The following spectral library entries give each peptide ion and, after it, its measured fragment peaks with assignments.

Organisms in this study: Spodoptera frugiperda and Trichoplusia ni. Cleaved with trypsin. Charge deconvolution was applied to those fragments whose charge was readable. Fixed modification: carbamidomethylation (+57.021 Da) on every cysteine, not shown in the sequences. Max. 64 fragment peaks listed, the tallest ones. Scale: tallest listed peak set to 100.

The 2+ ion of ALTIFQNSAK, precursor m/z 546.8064
110.071 54
120.081 77 imm. F
129.066 4
129.102 33 y1-H2O
130.086 17 y1-NH3
133.043 5
136.076 27
141.102 5
143.118 6
146.060 6
147.113 27 y1
157.133 100 a2
158.092 6
165.102 5
166.061 10
167.081 11
169.097 4
169.133 12
171.113 4
173.128 5
174.055 8
175.119 28
182.081 5
183.055 9
183.113 5
185.128 46 b2
185.164 9
187.144 61 internal LT-CO
197.128 12 internal LT-H2O
200.139 6 y2-H2O
201.123 7 y2-NH3
202.082 6 internal NS
215.139 46 internal LT
217.081 4
218.150 6 y2
233.164 5
235.121 6
243.109 6 internal QN
258.140 5
262.118 9
267.116 22
268.165 31 b3-H2O
276.134 21 internal FQ
276.166 9
286.175 24 b3
305.183 12 y3
310.174 4
319.111 6
353.254 11
390.175 5 internal FQN
402.199 6 y4-NH3
419.225 26 y4
431.236 4
456.206 5
493.209 6
529.273 5 y5-H2O
530.259 16 y5-NH3
659.310 4
677.325 7 y6-NH3
694.350 78 y6
774.394 4
807.435 18 y7
908.482 25 y8
918.463 5
Probability: 99%

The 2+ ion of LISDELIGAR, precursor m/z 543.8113
110.072 12
120.081 24
129.066 2
129.102 19
130.087 11
136.076 24
143.118 3
147.113 24
157.097 3
158.092 3 y1-NH3
159.092 2
159.113 4
171.113 2
173.129 3
175.071 2
175.119 17 y1
183.056 2
183.113 2
185.092 8
185.128 2
185.165 9
187.108 2
187.144 3
197.129 4
199.181 60 a2
201.124 6
203.066 4
203.118 2
213.160 4
215.139 3
216.134 3
226.119 3
227.176 11 b2
228.097 2
233.165 2
234.145 13
243.133 3
244.129 2
244.165 2
248.139 2
249.160 6
250.163 8
260.197 6
267.116 6
276.156 3
286.149 3 y3-NH3
303.178 8 y3
313.187 8
331.198 100
332.108 8 internal SDE
358.158 3 internal DEL
381.213 2
399.236 2 y4-NH3
416.261 7 y4
445.193 7 internal ISDE
529.347 8 y5
624.374 4
658.389 18 y6
773.417 8 y7
808.439 3
812.404 2
860.447 73 y8
874.463 3
973.532 6 y9
Probability: 99%

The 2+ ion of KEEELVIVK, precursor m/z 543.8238
110.072 14
120.081 12
129.102 100 y1-H2O
130.086 36 y1-NH3
136.076 6
147.113 50 y1
169.133 4
173.129 5
175.119 25
183.149 7
185.165 24
197.128 4
199.108 4
209.104 7
211.144 3
213.124 5
213.160 14
215.139 7
226.118 5
226.154 4
227.102 5
228.171 4 y2-H2O
233.131 5
240.134 10 b2-H2O
241.082 4
241.117 4 b2-NH3
243.133 6
246.181 26 y2
258.145 7 b2
259.092 7
274.187 10
288.203 4
342.202 6 internal ELV
354.166 4 internal EEL-H2O
359.265 12 y3
370.121 4 internal EEE-H2O
372.176 12 internal EEL
388.135 8 internal EEE
453.238 4
458.332 5 y4
471.247 11 internal EELV
483.206 7
501.217 9 internal EEEL
516.230 4 b4
524.256 7
584.313 4
600.287 7
601.314 3
612.290 9 b5-NH3
629.313 13 b5
639.273 6
646.316 8
700.369 6
711.356 8 b6-NH3
727.363 5
728.382 28 b6
748.347 6
750.352 10
775.358 5
829.503 9 y7
841.467 12 b7
876.404 19
958.545 9 y8
1086.646 11 precursor
Probability: 99%